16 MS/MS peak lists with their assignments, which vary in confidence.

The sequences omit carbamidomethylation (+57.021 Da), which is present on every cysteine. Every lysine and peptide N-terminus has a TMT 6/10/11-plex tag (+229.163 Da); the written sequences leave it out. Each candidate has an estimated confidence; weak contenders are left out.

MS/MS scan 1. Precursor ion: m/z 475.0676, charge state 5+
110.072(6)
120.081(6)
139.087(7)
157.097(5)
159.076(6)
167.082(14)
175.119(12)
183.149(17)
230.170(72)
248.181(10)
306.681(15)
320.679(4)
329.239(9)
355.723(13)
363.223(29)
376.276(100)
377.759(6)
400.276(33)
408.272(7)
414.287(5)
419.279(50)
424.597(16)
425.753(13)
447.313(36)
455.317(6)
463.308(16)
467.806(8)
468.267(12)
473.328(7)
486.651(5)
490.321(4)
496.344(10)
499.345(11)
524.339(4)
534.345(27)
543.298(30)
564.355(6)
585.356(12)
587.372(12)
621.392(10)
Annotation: 376.276 y1 | 447.313 y2 | 534.345 y3 | 329.239 b1 | 400.276 b2 | 499.345 b3 | 377.759 b5^2 | 468.267 b6^2 | 419.279 b6-H3PO4^2 | 467.806 b7-H3PO4^2 | 159.076 int. SA | 455.317 int. PK | 230.170 tag ion
Candidate: VAVVRT(+79.97)PPKS(+79.97)PSSAK (confidence 65%) or VAVVRT(+79.97)PPKSPS(+79.97)SAK (confidence 30%)
Localization is not certain.
Protein: Microtubule-associated protein tau (MAPT, P10636)
Location: 543-557

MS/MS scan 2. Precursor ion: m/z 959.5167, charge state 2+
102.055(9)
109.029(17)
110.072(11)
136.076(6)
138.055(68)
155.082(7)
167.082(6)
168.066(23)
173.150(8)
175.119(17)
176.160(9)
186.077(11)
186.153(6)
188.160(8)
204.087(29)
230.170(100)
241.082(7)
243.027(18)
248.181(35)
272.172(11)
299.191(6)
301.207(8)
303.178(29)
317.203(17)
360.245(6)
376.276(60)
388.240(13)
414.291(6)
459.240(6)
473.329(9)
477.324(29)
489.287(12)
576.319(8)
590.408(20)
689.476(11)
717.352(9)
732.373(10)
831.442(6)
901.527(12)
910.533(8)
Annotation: 376.276 y1 | 477.324 y2 | 590.408 y3 | 689.476 y4 | 317.203 b1 | 388.240 b2 | 489.287 b3 | 576.319 b4 | 732.373 b6-H3PO4 | 831.442 b7-H3PO4 | 360.245 a2 | 910.533 parent-H3PO4^2 | 230.170 tag ion
Candidate: SATSS(+79.97)SVSNVVITK (confidence 50%) or SATSSS(+79.97)VSNVVITK (confidence 30%) or SATSSSVS(+79.97)NVVITK (confidence 15%)
Localization is not certain.
Protein: Epidermal growth factor receptor substrate 15 (EPS15, P42566)
Location: 741-754

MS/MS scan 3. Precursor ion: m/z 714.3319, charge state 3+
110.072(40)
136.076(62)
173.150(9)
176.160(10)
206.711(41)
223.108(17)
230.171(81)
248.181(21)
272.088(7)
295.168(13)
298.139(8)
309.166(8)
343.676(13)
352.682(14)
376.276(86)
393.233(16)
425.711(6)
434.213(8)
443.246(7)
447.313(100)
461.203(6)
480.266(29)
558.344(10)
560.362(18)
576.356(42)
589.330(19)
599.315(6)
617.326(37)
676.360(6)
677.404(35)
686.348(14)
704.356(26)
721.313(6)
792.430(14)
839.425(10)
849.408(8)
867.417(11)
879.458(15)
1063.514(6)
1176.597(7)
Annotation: 376.276 y1 | 447.313 y2 | 576.356 y3 | 677.404 y4 | 792.430 y5 | 879.458 y6 | 393.233 b1 | 480.266 b2 | 617.326 b3 | 309.166 b3^2 | 704.356 b4 | 352.682 b4^2 | 867.417 b5 | 434.213 b5^2 | 558.344 y3-H2O | 1063.514 y8-H3PO4 | 1176.597 y9-H3PO4 | 599.315 b3-H2O | 686.348 b4-H2O | 343.676 b4-H2O^2 | 849.408 b5-H2O | 589.330 a3 | 676.360 a4 | 839.425 a5 | 110.072 immonium H | 136.076 immonium Y | 230.171 tag ion
Candidate: YSHSYLS(+79.97)DSDTEAK (confidence 90%) or YSHSYLSDS(+79.97)DTEAK (confidence 5%)
Localization is not certain.
Error: -1.3 ppm
Protein: Unconventional myosin-XVIIIa (MYO18A, Q92614)
Location: 2035-2048

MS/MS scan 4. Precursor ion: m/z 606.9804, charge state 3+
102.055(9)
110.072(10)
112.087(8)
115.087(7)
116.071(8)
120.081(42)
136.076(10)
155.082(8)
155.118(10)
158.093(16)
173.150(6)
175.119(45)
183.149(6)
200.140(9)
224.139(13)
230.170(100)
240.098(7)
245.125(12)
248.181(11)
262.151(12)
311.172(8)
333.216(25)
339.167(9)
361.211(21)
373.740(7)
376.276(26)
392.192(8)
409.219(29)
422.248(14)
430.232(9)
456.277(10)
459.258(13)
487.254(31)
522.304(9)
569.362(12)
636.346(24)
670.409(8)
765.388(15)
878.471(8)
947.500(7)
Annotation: 175.119 y1 | 262.151 y2 | 409.219 y3 | 522.304 y4 | 636.346 y5 | 765.388 y6 | 878.471 y7 | 158.093 y1-NH3 | 245.125 y2-NH3 | 392.192 y3-NH3 | 947.500 y8-H3PO4 | 456.277 b2-NH3 | 569.362 b3-NH3 | 670.409 b4-NH3 | 422.248 b6-H3PO4^2 | 102.055 immonium E | 112.087 immonium R-NH3 | 120.081 immonium F | 230.170 tag ion
Candidate: RSLTSS(+79.97)LENIFSR (confidence 80%) or RSLTS(+79.97)SLENIFSR (confidence 15%)
Localization is not certain.
Protein: TBC1 domain family member 4 (TBC1D4, O60343)
Location: 565-577

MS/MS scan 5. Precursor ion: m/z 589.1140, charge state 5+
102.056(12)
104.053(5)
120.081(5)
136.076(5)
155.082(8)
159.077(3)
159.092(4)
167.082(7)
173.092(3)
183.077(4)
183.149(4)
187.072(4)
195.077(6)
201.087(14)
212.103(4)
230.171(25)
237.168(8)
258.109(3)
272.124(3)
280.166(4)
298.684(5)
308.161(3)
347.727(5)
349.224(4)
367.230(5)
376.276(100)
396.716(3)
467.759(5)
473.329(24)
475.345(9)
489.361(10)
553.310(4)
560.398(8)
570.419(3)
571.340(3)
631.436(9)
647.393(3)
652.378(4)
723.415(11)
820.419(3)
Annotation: nothing assigned
Candidate: unknown

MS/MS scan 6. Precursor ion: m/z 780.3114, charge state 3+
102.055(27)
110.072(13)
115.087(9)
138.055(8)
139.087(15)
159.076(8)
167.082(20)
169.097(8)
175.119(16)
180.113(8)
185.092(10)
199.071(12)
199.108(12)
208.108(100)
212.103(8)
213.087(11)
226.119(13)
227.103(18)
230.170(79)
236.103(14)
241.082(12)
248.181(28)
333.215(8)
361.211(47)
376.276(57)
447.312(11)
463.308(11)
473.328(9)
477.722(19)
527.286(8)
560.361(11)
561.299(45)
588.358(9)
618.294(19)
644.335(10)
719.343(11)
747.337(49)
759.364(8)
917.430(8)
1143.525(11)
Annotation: 175.119 y1 | 561.299 y5 | 361.211 b1 | 618.294 b3 | 747.337 b4 | 644.335 y6-H3PO4 | 759.364 y7-H3PO4 | 917.430 y9-H3PO4 | 1143.525 y11-H3PO4 | 333.215 a1 | 719.343 a4 | 102.055 immonium E | 230.170 tag ion
Candidate: MPCESS(+79.97)PPESADT(+79.97)PTSTR (confidence 85%) or MPCES(+79.97)SPPESADT(+79.97)PTSTR (confidence 10%)
Localization is not certain.
Error: +1.1 ppm
Protein: Proliferation marker protein Ki-67 (MKI67, P46013)
Location: 1371-1388

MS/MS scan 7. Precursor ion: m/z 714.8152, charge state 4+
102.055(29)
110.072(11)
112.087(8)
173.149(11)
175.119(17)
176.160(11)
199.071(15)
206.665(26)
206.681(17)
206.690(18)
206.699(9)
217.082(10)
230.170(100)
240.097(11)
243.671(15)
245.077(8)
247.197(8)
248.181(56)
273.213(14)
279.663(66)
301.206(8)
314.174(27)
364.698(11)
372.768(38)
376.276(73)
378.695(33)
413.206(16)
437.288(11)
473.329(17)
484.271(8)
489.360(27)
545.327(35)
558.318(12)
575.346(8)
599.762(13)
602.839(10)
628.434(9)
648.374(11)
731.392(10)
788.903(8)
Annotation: 376.276 y1 | 489.360 y2 | 372.768 y4^2 | 437.288 y5^2 | 545.327 y7^2 | 602.839 y8^2 | 731.392 y10^2 | 788.903 y11^2 | 558.318 b3 | 279.663 b3^2 | 628.434 y3-NH3 | 314.174 b4-H3PO4^2 | 378.695 b5-H3PO4^2 | 199.071 int. SE-H2O | 217.082 int. SE | 245.077 int. ED | 102.055 immonium E | 112.087 immonium R-NH3 | 230.170 tag ion
Candidate: RGDS(+79.97)ES(+79.97)EEDEQDSEEVRLK selected as M+1 (confidence 99%)
Protein: Splicing factor C9orf78 (C9orf78, Q9NZ63)
Location: 12-30

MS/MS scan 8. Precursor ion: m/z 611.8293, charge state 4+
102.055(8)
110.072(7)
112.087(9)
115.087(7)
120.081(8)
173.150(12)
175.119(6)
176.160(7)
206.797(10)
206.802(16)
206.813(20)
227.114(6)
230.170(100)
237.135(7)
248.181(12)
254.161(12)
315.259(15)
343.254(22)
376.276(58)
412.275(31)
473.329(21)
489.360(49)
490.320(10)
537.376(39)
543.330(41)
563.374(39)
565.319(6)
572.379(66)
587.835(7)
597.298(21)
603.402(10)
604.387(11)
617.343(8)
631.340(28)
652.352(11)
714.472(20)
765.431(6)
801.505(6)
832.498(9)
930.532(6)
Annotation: 376.276 y1 | 489.360 y2 | 604.387 y3 | 832.498 y5 | 543.330 y7^2 | 565.319 b3 | 652.352 b4 | 765.431 b5 | 631.340 b10-H3PO4^2 | 597.298 int. PRVED | 102.055 immonium E | 112.087 immonium R-NH3 | 120.081 immonium F | 230.170 tag ion
Candidate: TSFSLSRPSS(+79.97)PRVEDLK (confidence 85%) or TSFSLS(+79.97)RPSSPRVEDLK (confidence 5%) or TSFSLSRPS(+79.97)SPRVEDLK (confidence 5%)
Localization is not certain.
Error: +0.1 ppm
Protein: RNA exonuclease 1 homolog (REXO1, Q8N1G1)
Location: 905-921

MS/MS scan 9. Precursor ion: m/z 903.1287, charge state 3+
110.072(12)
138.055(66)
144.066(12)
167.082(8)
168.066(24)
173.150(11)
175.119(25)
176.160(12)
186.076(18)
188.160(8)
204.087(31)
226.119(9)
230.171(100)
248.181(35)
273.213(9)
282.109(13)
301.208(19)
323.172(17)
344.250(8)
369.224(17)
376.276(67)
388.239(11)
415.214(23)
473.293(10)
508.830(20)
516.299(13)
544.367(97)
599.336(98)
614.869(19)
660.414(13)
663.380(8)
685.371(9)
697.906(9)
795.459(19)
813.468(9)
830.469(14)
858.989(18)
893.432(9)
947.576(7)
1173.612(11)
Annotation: 376.276 y1 | 544.367 y3 | 508.830 y5^2 | 614.869 y7^2 | 301.208 b1 | 388.239 b2 | 516.299 b3 | 893.432 b6 | 697.906 y9-H3PO4^2 | 858.989 y13-H3PO4^2 | 599.336 b4-H3PO4 | 795.459 b6-H3PO4 | 273.213 a1 | 226.119 int. PGA | 323.172 int. PPGA | 473.293 int. DK | 685.371 int. PDKD | 230.171 tag ion
Candidate: ASQT(+79.97)PVPPGAPS(+79.97)PDKDPAK (confidence 99%)
Error: +0.1 ppm
Protein: Zinc finger homeobox protein 3 (ZFHX3, Q15911)
Location: 3398-3416

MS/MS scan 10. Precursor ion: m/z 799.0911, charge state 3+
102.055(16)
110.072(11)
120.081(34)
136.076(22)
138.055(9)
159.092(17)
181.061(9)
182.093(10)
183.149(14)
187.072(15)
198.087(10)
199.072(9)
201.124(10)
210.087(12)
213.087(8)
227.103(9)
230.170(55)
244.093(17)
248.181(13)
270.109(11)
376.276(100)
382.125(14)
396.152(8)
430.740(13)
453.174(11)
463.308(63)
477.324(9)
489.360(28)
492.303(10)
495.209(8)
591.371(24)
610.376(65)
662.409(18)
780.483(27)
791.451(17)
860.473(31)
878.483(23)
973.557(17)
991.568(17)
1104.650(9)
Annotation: 376.276 y1 | 463.308 y2 | 610.376 y3 | 780.483 y5 | 492.303 b2 | 591.371 b3 | 662.409 b4 | 791.451 b5 | 878.483 b6 | 991.568 b7 | 1104.650 b8 | 860.473 b6-H2O | 973.557 b7-H2O | 187.072 int. GE | 201.124 int. SL | 244.093 int. GEG | 102.055 immonium E | 120.081 immonium F | 136.076 immonium Y | 230.170 tag ion
Candidate: VYVAESLISS(+79.97)AGEGLFSK (confidence 50%) or VYVAESLIS(+79.97)SAGEGLFSK (confidence 45%)
Localization is not certain.
Protein: Histone-lysine N-methyltransferase SETD7 (SETD7, Q8WTS6)
Location: 216-233

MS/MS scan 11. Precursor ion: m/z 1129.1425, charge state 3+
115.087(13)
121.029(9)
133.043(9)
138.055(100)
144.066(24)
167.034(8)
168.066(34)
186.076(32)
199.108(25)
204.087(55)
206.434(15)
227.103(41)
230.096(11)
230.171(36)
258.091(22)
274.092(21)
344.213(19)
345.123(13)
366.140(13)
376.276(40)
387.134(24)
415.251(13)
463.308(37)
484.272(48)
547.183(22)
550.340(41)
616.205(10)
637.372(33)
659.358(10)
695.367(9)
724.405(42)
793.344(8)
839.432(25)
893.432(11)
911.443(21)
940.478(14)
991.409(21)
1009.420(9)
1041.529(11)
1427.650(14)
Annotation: 376.276 y1 | 463.308 y2 | 550.340 y3 | 637.372 y4 | 724.405 y5 | 839.432 y6 | 940.478 y7 | 1041.529 y8 | 1427.650 y11 | 344.213 b1 | 415.251 b2 | 793.344 b5 | 1009.420 b7 | 484.272 b3-H3PO4 | 695.367 b5-H3PO4 | 911.443 b7-H3PO4 | 991.409 b7-H2O | 199.108 int. EP-CO | 227.103 int. EP | 230.096 int. PC-CO | 258.091 int. PC | 345.123 int. PCS | 387.134 int. EPC | 547.183 int. PCSSD | 133.043 immonium C(cam) | 230.171 tag ion
Candidate: NAS(+79.97)PNSEPCSSDSVSEPECTTDSSSSK selected as M+1 (confidence 99%)
Protein: Vacuolar protein sorting-associated protein 54 (VPS54, Q9P1Q0)
Location: 539-565

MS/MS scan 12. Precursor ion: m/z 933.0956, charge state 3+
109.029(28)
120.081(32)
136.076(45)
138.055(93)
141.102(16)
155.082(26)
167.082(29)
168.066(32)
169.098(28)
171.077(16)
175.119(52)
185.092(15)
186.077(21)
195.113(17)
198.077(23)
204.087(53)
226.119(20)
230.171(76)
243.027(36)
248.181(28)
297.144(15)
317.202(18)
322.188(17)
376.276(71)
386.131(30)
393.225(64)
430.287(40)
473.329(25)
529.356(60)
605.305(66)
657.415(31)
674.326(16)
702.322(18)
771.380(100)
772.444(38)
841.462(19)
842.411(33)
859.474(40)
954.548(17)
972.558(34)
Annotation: nothing assigned
Candidate: unidentified

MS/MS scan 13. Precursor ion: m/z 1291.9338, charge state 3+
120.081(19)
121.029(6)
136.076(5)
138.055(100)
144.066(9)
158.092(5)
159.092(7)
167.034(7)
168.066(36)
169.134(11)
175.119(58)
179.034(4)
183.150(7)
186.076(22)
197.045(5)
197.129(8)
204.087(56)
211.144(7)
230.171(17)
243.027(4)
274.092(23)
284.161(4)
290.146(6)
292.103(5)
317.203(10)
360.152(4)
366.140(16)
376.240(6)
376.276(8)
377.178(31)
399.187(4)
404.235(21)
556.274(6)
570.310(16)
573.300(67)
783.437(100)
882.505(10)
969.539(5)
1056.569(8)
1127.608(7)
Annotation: nothing assigned
Candidate: not identified

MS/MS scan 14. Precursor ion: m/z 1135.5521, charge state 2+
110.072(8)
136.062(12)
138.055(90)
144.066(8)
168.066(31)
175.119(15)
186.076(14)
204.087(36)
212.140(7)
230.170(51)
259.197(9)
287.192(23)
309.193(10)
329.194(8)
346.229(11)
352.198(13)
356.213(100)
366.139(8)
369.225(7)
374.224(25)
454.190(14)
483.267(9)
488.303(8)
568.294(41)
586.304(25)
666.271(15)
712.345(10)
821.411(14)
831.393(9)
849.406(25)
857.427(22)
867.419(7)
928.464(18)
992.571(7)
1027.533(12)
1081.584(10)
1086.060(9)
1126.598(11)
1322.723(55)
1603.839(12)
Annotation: 175.119 y1 | 369.225 y3 | 483.267 y5 | 857.427 y8 | 928.464 y9 | 1027.533 y10 | 1126.598 y11 | 1322.723 y13 | 1603.839 y16 | 287.192 b1 | 454.190 b2 | 666.271 b4 | 352.198 y3-NH3 | 356.213 b2-H3PO4 | 568.294 b4-H3PO4 | 712.345 b6-H3PO4 | 849.406 b7-H3PO4 | 259.197 a1 | 1086.060 parent-H3PO4^2 | 110.072 immonium H | 230.170 tag ion
Candidate: GS(+79.97)PDGSHPVVVAPYNGGPPR selected as M+1 (confidence 99%)
Protein: Krueppel-like factor 4 (KLF4, O43474)
Location: 253-272

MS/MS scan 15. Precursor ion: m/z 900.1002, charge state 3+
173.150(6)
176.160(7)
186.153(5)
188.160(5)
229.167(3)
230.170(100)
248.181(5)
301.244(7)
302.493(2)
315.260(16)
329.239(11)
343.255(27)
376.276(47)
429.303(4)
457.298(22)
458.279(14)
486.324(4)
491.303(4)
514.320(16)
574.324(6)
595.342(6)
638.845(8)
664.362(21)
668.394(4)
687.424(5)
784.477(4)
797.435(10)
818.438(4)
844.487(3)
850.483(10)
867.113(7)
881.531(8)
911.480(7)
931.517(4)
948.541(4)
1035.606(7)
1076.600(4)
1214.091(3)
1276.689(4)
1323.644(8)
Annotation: 376.276 y1 | 948.541 y6 | 1076.600 y7 | 574.324 y8^2 | 1276.689 y9 | 638.845 y9^2 | 343.255 b1 | 457.298 b2 | 514.320 b3 | 668.394 b5 | 797.435 b6 | 911.480 b7 | 844.487 y5-NH3 | 931.517 y6-NH3 | 1323.644 b11-H3PO4 | 315.260 a1 | 429.303 a2 | 486.324 a3 | 867.113 parent-H3PO4^3 | 230.170 tag ion
Candidate: LNGPGENVS(+79.97)EDEAQSSNQRK selected as M+1 (confidence 99%)
Protein: La-related protein 1B (LARP1B, Q659C4)
Location: 52-71

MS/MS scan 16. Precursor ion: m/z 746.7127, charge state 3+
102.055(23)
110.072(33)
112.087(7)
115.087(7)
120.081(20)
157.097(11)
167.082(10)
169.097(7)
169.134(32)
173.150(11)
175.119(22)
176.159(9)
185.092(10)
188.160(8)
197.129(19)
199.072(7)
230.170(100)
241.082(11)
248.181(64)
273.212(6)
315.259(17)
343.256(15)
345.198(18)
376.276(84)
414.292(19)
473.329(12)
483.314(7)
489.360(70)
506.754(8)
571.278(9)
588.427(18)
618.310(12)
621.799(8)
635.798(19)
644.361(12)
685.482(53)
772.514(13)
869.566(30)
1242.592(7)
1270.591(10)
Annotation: 376.276 y1 | 489.360 y2 | 588.427 y3 | 685.482 y4 | 772.514 y5 | 869.566 y6 | 345.198 b1 | 506.754 b7-H3PO4^2 | 571.278 b8-H3PO4^2 | 1270.591 b9-H3PO4 | 635.798 b9-H3PO4^2 | 157.097 int. PS-CO | 167.082 int. PS-H2O | 169.134 int. PV-CO | 185.092 int. PS | 197.129 int. PV | 102.055 immonium E | 112.087 immonium R-NH3 | 230.170 tag ion
Candidate: DRQQGS(+79.97)EEEPSPVLK selected as M+1 (confidence 99%)
Protein: Synaptotagmin-like protein 2 (SYTL2, Q9HCH5)
Location: 483-497

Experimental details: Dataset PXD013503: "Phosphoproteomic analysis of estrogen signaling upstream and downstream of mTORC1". The material is from Homo sapiens. Measurements were performed with Q Exactive as the instrument.